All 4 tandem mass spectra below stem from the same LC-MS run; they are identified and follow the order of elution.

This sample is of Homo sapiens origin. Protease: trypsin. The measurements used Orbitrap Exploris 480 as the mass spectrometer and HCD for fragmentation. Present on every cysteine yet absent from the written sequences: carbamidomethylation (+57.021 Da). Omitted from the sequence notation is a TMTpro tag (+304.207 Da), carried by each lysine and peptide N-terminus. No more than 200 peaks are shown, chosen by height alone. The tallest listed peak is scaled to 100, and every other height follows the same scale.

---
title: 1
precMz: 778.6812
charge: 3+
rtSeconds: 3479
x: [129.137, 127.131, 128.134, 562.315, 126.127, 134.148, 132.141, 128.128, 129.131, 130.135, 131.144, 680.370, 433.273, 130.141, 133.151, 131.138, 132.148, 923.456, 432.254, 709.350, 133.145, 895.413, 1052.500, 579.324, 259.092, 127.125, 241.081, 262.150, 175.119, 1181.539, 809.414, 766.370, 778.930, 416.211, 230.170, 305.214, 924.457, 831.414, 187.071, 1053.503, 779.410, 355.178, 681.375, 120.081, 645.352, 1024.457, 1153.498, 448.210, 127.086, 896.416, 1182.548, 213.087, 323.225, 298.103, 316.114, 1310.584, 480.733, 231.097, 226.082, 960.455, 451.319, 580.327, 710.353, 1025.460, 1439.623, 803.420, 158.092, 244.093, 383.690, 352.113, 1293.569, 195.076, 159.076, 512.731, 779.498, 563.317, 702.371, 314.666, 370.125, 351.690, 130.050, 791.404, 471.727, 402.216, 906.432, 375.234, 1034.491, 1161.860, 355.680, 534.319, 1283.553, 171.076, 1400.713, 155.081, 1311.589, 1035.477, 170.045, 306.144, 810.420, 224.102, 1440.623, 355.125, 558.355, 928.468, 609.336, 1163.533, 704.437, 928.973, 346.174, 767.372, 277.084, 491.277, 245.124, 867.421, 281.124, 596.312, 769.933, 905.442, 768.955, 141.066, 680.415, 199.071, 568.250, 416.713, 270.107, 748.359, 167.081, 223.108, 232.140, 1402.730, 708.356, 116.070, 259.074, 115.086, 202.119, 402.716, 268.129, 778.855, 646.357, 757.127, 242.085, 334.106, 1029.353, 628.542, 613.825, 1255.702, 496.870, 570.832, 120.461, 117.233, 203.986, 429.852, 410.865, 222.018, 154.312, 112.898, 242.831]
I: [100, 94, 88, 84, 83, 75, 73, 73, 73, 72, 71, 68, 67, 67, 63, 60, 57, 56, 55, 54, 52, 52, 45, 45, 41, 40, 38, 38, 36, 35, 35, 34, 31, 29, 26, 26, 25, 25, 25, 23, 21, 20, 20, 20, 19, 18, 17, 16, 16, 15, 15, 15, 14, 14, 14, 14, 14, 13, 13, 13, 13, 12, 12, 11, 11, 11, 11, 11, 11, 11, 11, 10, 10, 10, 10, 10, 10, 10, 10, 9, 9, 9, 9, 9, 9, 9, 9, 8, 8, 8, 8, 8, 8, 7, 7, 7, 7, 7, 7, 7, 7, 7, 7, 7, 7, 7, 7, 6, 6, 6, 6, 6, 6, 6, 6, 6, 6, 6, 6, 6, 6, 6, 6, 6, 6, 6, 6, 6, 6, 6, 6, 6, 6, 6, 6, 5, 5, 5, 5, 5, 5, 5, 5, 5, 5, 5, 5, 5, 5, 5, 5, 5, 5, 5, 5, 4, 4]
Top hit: QEM[Oxidation]GEEEEENETFGLSR, almost certain
PTMs: oxidation on M3
Share of listed intensity explained: 80%
Measured neutral mass: 2333.022 Da
Stretches of unproven order: none
Peak annotations: 129.137 is tag reporter; 127.131 is tag reporter; 128.134 is tag reporter; 562.315 is b2; 126.127 is tag reporter; 134.148 is tag reporter; 132.141 is tag reporter; 128.128 is tag reporter; 129.131 is tag reporter; 130.135 is tag reporter; 131.144 is tag reporter; 680.370 is y6; 433.273 is b1; 130.141 is tag reporter; 133.151 is tag reporter; 131.138 is tag reporter; 132.148 is tag reporter; 923.456 is y8; 432.254 is y4; 709.350 is b3; 133.145 is tag reporter; 895.413 is b5; 1052.500 is y9; 579.324 is y5; 259.092 is EE internal; 127.125 is tag reporter; 241.081 is EE-H2O internal; 262.150 is y2; 175.119 is y1; 1181.539 is y10; 809.414 is y7; 766.370 is b4; 305.214 is tag ion; 924.457 is y8 13C; 831.414 is b5-CH4SO; 187.071 is GE internal; 1053.503 is y9 13C; 681.375 is y6 13C; 120.081 is Imm-F; 645.352 is b3-CH4SO; 1024.457 is b6; 1153.498 is b7; 896.416 is b5 13C; 1182.548 is y10 13C; 213.087 is ET-H2O internal; 298.103 is GEE-H2O internal; 316.114 is GEE internal; 1310.584 is y11; 231.097 is ET internal; 226.082 is EN-H2O internal; 960.455 is b6-CH4SO; 580.327 is y5 13C; 710.353 is b3 13C; 1025.460 is b6 13C; 1439.623 is y12; 158.092 is y1-NH3; 244.093 is EN internal; 159.076 is GE-CO internal; 563.317 is b2 13C; 702.371 is b4-CH4SO; 791.404 is y7-H2O; 906.432 is y8-NH3; 375.234 is y3; 1034.491 is y9-H2O; 534.319 is a2; 1311.589 is y11 13C; 1035.477 is y9-NH3; 306.144 is TFG internal; 810.420 is y7 13C; 1440.623 is y12 13C; 1163.533 is y10-H2O; 767.372 is b4 13C; 277.084 is EM[Oxidation] internal; 245.124 is y2-NH3; 867.421 is a5; 905.442 is y8-H2O; 748.359 is b4-H2O; 259.074 is EM[Oxidation]-H2O internal; 646.357 is b3-CH4SO 13C; 242.085 is EE-H2O internal 13C; 334.106 is EM[Oxidation]G internal

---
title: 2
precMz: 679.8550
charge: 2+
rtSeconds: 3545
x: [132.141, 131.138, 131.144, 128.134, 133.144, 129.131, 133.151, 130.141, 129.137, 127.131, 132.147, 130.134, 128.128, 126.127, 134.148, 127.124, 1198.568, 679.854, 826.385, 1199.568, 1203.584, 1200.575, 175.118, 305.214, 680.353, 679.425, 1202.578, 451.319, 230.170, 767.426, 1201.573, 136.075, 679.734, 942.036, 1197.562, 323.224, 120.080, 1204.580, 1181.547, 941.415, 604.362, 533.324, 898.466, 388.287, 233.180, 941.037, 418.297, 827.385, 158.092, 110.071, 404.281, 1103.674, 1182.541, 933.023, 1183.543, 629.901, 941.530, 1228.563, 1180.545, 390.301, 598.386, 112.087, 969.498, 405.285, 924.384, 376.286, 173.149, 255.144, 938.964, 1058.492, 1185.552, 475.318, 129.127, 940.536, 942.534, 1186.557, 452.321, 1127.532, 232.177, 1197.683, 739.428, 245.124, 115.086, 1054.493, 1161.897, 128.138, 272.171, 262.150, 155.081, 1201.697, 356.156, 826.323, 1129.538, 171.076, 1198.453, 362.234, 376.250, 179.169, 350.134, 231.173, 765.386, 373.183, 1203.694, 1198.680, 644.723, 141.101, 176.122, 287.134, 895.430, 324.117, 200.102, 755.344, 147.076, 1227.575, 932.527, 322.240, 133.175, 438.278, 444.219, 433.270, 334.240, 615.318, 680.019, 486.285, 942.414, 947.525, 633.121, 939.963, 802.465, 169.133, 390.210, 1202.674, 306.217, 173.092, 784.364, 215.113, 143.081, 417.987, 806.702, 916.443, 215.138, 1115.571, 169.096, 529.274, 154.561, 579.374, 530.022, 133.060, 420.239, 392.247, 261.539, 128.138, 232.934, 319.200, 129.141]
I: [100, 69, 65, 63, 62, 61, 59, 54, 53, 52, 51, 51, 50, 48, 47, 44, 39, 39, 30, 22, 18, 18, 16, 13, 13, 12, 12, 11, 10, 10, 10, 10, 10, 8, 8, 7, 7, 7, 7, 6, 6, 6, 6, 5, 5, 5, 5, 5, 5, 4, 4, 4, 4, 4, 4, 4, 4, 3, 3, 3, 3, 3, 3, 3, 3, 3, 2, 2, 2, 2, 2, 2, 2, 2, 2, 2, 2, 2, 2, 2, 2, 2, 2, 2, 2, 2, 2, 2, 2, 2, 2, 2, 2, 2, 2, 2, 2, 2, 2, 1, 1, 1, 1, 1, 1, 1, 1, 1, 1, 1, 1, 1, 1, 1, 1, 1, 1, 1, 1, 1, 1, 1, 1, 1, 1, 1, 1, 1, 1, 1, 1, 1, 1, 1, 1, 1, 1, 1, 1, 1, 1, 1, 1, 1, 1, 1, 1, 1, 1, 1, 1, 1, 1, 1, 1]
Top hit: IDAYMAQSR, almost certain
PTMs: only the fixed ones
Share of listed intensity explained: 75%
Measured neutral mass: 1357.695 Da
Stretches of unproven order: none
Peak annotations: 132.141 is tag reporter; 131.138 is tag reporter; 131.144 is tag reporter; 128.134 is tag reporter; 133.144 is tag reporter; 129.131 is tag reporter; 133.151 is tag reporter; 130.141 is tag reporter; 129.137 is tag reporter; 127.131 is tag reporter; 132.147 is tag reporter; 130.134 is tag reporter; 128.128 is tag reporter; 126.127 is tag reporter; 134.148 is tag reporter; 127.124 is tag reporter; 679.854 is precursor²⁺; 826.385 is y7; 175.118 is y1; 305.214 is tag ion; 680.353 is precursor²⁺ 13C; 767.426 is b4; 136.075 is Imm-Y; 941.415 is y8; 604.362 is b3; 533.324 is b2; 898.466 is b5; 418.297 is b1; 827.385 is y7 13C; 158.092 is y1-NH3; 390.301 is a1; 112.087 is Imm-R-NH3; 969.498 is b6; 924.384 is y8-NH3; 129.127 is tag reporter; 739.428 is a4; 245.124 is y2-NH3; 128.138 is tag reporter; 262.150 is y2; 350.134 is DAY internal; 373.183 is y3-NH3; 176.122 is y1 13C; 287.134 is AQS internal; 755.344 is y6; 444.219 is y4-NH3; 942.414 is y8 13C; 390.210 is y3; 306.217 is tag ion 13C; 128.138 is tag reporter; 129.141 is tag reporter

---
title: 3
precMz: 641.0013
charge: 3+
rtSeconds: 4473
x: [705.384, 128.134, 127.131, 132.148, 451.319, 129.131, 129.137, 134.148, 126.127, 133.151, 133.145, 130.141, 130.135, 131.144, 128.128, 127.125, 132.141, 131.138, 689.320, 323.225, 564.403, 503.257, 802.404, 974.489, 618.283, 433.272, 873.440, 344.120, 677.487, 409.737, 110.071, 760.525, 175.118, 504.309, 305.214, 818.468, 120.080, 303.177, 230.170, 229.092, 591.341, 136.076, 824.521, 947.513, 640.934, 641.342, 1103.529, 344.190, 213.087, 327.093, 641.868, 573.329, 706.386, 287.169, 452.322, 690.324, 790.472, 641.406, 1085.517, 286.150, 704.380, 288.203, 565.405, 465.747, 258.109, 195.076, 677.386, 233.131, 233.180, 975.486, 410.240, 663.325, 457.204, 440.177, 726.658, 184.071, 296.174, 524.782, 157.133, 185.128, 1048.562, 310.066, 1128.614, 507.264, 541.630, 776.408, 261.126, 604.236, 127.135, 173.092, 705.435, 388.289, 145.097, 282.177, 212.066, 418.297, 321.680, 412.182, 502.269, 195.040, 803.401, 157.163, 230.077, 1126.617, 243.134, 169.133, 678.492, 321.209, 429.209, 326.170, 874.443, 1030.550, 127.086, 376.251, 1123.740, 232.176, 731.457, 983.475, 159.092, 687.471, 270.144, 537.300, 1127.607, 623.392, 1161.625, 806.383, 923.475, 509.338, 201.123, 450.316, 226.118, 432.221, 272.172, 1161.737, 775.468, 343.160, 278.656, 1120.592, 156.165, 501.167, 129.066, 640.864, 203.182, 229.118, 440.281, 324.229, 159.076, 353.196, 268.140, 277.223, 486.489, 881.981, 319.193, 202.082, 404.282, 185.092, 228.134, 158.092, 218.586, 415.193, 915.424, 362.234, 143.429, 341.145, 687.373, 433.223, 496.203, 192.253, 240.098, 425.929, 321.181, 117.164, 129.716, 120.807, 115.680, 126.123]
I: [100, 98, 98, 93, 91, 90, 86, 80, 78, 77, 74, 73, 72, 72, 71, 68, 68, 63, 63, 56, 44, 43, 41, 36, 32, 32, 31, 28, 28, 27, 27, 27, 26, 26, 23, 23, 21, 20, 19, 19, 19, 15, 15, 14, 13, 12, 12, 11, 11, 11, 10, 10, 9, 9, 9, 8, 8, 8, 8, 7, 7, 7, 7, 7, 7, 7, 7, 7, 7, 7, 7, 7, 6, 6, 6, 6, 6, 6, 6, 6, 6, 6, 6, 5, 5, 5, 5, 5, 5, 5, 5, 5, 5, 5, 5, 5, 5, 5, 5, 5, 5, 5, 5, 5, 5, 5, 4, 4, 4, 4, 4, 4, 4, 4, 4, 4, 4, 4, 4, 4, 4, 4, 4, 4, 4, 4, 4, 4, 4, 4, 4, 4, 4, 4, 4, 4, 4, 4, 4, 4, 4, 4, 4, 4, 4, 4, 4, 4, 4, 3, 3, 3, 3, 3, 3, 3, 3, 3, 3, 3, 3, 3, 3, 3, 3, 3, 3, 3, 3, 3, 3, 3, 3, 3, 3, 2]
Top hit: QASNLETAIADAEQR, almost certain
PTMs: only the fixed ones
Share of listed intensity explained: 68%
Measured neutral mass: 1919.982 Da
Stretches of unproven order: none
Peak annotations: 705.384 is b4; 128.134 is tag reporter; 127.131 is tag reporter; 132.148 is tag reporter; 129.131 is tag reporter; 129.137 is tag reporter; 134.148 is tag reporter; 126.127 is tag reporter; 133.151 is tag reporter; 133.145 is tag reporter; 130.141 is tag reporter; 130.135 is tag reporter; 131.144 is tag reporter; 128.128 is tag reporter; 127.125 is tag reporter; 132.141 is tag reporter; 131.138 is tag reporter; 689.320 is y6; 503.257 is y4; 802.404 is y7; 974.489 is y9; 618.283 is y5; 433.272 is b1; 873.440 is y8; 175.118 is y1; 504.309 is b2; 305.214 is tag ion; 818.468 is b5; 303.177 is y2; 591.341 is b3; 947.513 is b6; 1103.529 is y10; 573.329 is b3-H2O; 706.386 is b4 13C; 690.324 is y6 13C; 790.472 is a5; 1085.517 is y10-H2O; 286.150 is y2-NH3; 258.109 is EQ internal; 677.386 is a4; 975.486 is y9 13C; 184.071 is SN-H2O internal; 157.133 is AI-CO internal; 185.128 is AI internal; 1048.562 is b7; 127.135 is tag reporter; 173.092 is TA internal; 145.097 is TA-CO internal; 803.401 is y7 13C; 243.134 is LE internal; 874.443 is y8 13C; 1030.550 is b7-H2O; 432.221 is y3; 159.076 is AS internal; 202.082 is SN internal; 228.134 is NL internal; 158.092 is y1-NH3; 415.193 is y3-NH3; 687.373 is b4-H2O; 240.098 is EQ-H2O internal; 126.123 is tag reporter

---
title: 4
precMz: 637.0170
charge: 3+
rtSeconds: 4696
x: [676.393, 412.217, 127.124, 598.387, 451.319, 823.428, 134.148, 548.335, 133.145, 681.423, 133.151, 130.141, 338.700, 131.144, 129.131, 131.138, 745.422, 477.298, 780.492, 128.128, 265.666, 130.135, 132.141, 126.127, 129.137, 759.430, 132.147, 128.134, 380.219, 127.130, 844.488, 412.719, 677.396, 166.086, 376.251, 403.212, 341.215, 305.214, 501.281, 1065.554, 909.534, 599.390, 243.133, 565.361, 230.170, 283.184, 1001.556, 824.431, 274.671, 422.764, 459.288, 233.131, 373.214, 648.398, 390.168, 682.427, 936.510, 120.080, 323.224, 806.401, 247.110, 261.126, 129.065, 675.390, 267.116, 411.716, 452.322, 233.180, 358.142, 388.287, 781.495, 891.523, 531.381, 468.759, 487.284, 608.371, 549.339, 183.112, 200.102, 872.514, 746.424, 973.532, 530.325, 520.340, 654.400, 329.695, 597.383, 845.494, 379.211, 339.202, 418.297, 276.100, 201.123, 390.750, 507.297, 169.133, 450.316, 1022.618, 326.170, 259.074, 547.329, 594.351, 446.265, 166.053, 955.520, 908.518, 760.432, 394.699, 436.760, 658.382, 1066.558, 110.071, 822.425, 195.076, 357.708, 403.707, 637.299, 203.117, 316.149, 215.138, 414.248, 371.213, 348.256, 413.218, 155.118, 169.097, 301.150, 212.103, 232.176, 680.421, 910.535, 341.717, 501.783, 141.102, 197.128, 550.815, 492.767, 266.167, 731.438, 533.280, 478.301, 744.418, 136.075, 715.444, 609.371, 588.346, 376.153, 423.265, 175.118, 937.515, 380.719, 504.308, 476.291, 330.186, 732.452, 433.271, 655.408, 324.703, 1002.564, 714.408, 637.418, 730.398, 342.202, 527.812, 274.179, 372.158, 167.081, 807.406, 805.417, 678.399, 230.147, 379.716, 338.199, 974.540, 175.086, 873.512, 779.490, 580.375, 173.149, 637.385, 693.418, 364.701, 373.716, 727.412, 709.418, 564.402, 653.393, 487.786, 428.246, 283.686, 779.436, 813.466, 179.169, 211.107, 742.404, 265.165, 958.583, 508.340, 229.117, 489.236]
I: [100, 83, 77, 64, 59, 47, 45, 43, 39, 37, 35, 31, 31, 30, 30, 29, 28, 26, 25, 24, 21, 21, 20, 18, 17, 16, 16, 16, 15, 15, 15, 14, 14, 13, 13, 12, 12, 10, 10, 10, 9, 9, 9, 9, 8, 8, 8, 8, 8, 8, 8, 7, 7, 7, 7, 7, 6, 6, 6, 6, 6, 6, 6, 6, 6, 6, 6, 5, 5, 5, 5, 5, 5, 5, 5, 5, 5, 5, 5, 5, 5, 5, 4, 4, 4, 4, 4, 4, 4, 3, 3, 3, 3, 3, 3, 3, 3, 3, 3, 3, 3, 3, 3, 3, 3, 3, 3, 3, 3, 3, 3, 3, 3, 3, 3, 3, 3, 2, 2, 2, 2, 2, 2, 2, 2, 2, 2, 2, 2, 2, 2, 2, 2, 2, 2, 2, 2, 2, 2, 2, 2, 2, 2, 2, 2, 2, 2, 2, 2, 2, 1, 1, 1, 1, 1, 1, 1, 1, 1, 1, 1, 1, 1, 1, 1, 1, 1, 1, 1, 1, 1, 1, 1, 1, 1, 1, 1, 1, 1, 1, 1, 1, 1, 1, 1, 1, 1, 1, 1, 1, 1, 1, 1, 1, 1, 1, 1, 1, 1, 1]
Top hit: ATAQM[Oxidation]LEVM[Oxidation]FK, almost certain
PTMs: oxidation on M5 and oxidation on M9
Share of listed intensity explained: 72%
Measured neutral mass: 1908.029 Da
Stretches of unproven order: none
Peak annotations: 676.393 is b4; 127.124 is tag reporter; 598.387 is y2; 451.319 is y1; 823.428 is b5; 134.148 is tag reporter; 548.335 is b3; 133.145 is tag reporter; 681.423 is y3-CH4SO; 133.151 is tag reporter; 130.141 is tag reporter; 131.144 is tag reporter; 129.131 is tag reporter; 131.138 is tag reporter; 745.422 is y3; 477.298 is b2; 780.492 is y4-CH4SO; 128.128 is tag reporter; 130.135 is tag reporter; 132.141 is tag reporter; 126.127 is tag reporter; 129.137 is tag reporter; 759.430 is b5-CH4SO; 132.147 is tag reporter; 128.134 is tag reporter; 127.130 is tag reporter; 844.488 is y4; 677.396 is b4 13C; 376.251 is b1; 341.215 is y3-CH4SO²⁺; 305.214 is tag ion; 1065.554 is b7; 909.534 is y5-CH4SO; 599.390 is y2 13C; 243.133 is LE internal; 1001.556 is b7-CH4SO; 824.431 is b5 13C; 459.288 is b2-H2O; 233.131 is M[Oxidation]L-CO internal; 373.214 is y3²⁺; 648.398 is a4; 390.168 is M[Oxidation]LE internal; 682.427 is y3-CH4SO 13C; 936.510 is b6; 120.080 is Imm-F; 806.401 is b5-NH3; 247.110 is VM[Oxidation] internal; 261.126 is M[Oxidation]L internal; 452.322 is y1 13C; 358.142 is EVM[Oxidation]-H2O internal; 781.495 is y4-CH4SO 13C; 549.339 is b3 13C; 200.102 is AQ internal; 872.514 is b6-CH4SO; 746.424 is y3 13C; 973.532 is y5; 530.325 is b3-H2O; 520.340 is a3; 845.494 is y4 13C; 276.100 is QM[Oxidation] internal; 201.123 is EV-CO internal; 1022.618 is y6-CH4SO; 955.520 is y5-H2O; 908.518 is a6; 760.432 is b5-CH4SO 13C; 658.382 is b4-H2O; 1066.558 is b7 13C; 215.138 is LE-CO internal; 348.256 is a1; 301.150 is TAQ internal; 910.535 is y5-CH4SO 13C; 341.717 is y3-CH4SO²⁺ 13C; 478.301 is b2 13C; 376.153 is EVM[Oxidation] internal; 937.515 is b6 13C; 1002.564 is b7-CH4SO 13C; 342.202 is LEV internal; 372.158 is M[Oxidation]LE-H2O internal; 807.406 is b5-NH3 13C; 805.417 is b5-H2O; 678.399 is b4 13C2; 974.540 is y5 13C; 873.512 is b6-CH4SO 13C; 580.375 is y2-H2O; 364.701 is y3-NH3²⁺; 373.716 is y3²⁺ 13C; 727.412 is y3-H2O; 211.107 is EV-H2O internal; 229.117 is EV internal; 489.236 is M[Oxidation]LEV internal